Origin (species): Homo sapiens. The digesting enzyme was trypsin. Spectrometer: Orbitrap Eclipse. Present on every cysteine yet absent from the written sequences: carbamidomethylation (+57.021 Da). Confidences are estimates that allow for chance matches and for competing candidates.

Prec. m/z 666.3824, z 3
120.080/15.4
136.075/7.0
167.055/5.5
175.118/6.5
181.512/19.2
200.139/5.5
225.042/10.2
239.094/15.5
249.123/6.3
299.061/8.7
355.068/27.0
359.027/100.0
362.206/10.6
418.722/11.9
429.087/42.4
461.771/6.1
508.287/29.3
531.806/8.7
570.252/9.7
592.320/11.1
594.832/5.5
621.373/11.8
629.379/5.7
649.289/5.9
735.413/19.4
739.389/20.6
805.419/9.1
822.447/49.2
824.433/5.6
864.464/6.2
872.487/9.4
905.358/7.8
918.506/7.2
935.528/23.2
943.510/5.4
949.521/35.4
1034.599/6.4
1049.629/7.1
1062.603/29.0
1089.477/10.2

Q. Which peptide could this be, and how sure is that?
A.
- LQNHVFPLLLSNLGYLR, 99%

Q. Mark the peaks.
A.
* 120.080 = imm. F
* 136.075 = imm. Y
* 175.118 = y1
* 418.722 = b7++
* 508.287 = y4
* 531.806 = b9++
* 592.320 = b5
* 621.373 = y5
* 735.413 = y6
* 739.389 = b6
* 805.419 = y7-NH3
* 822.447 = y7
* 918.506 = y8-NH3
* 935.528 = y8
* 949.521 = b8
* 1062.603 = b9

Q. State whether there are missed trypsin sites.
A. Zero missed sites.

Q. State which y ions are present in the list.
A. y1, y4, y5, y6, y7 and y8.

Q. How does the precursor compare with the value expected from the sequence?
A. Expected m/z 666.3825; deviation -0.2 ppm.